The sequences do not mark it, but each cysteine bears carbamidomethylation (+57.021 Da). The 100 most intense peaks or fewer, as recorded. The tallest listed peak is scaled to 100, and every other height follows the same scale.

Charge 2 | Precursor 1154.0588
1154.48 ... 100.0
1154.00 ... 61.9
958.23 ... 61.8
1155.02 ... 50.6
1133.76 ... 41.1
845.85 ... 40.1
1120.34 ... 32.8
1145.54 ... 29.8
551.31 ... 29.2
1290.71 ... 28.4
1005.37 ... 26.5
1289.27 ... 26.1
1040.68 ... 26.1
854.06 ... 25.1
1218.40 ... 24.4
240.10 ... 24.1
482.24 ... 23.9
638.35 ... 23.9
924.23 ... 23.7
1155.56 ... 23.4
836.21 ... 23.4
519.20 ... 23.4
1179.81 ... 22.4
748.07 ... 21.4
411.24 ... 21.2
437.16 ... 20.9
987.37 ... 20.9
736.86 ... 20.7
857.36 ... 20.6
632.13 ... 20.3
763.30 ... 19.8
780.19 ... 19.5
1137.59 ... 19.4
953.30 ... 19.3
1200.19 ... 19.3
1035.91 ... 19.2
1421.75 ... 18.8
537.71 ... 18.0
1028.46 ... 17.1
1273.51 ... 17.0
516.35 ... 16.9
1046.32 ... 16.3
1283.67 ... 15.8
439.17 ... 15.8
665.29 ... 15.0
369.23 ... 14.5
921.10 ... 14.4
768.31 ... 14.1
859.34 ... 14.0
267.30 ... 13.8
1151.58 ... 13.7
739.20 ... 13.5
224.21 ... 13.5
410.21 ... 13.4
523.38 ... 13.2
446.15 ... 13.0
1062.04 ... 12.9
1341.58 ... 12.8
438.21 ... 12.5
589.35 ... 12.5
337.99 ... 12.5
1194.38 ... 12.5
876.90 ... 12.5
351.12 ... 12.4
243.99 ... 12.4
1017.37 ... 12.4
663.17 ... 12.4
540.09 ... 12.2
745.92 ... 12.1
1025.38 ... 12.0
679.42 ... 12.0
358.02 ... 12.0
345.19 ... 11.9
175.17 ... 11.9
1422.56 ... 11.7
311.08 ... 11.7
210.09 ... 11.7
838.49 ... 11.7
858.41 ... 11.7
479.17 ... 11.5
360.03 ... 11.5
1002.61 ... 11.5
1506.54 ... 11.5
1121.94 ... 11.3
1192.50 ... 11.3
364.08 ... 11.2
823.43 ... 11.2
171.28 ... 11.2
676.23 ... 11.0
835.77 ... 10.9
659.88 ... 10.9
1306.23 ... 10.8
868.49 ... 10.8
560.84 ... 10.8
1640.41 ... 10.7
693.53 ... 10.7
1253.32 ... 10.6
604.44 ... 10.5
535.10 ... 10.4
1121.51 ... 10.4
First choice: VHNQDRPLEEVNLEDWASR, 0.90
Modifications: none
Formula: C98H151N31O34
Theoretical neutral mass: 2306.1040 Da
Precursor mass error: -0.4 ppm
Bond coverage: 8 of 18
Measured neutral mass: 2306.103 Da
Residues whose order the peaks leave open: V1-H2, R6-E9, E10-L13, E14-D15, W16-S18
Labelled peaks: [(175.17, "y1"), (519.20, "y4"), (763.30, "y6"), (1218.40, "y10"), (857.36, "y14²⁺"), (1035.91, "y17²⁺"), (351.12, "b3"), (479.17, "b4"), (243.99, "y2-H2O"), (859.34, "y7-NH3")]

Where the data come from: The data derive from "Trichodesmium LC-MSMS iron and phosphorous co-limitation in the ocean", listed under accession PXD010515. Material from Trichodesmium erythraeum IMS101 was analysed. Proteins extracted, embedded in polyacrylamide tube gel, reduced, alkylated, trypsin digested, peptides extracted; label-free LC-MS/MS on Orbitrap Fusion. Conditions of this sample: strain: IMS101. Proteins were proteolysed with trypsin. The measurements were made on Orbitrap Fusion. Fragments were measured at unit resolution, so match them within 0.5 m/z.